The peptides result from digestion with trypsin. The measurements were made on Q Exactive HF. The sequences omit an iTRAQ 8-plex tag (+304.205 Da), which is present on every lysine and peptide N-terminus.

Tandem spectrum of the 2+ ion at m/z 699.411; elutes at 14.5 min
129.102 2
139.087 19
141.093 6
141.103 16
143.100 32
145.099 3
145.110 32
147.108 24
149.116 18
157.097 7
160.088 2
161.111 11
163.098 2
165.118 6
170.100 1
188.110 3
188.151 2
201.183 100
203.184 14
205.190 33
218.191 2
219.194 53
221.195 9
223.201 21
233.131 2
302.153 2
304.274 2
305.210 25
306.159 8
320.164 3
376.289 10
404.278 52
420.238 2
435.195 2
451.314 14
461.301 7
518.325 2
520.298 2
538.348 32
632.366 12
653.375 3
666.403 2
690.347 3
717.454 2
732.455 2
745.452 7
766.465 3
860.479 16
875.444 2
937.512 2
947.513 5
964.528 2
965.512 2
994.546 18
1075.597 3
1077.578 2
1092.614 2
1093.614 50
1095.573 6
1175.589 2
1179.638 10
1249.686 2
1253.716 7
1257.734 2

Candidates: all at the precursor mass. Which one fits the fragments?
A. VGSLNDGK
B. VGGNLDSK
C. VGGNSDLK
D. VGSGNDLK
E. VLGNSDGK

(B)
Matches among the b and y ions: 6 for A, 13 for B, 9 for C, 6 for D and 4 for E.

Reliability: secure
Peak labels: y1 +K 451.314 | y2 +S 538.348 | y3 +D 653.375 | y4 +L 766.465 | y6 +GN 937.512 | y7 +G 994.546 | b1 +V 404.278 | b2 +G 461.301 | b3 +G 518.325 | b4 +N 632.366 | b5 +L 745.452 | b6 +D 860.479 | b7 +S 947.513 | a1 376.289 | a5 717.454 | whole tag 305.210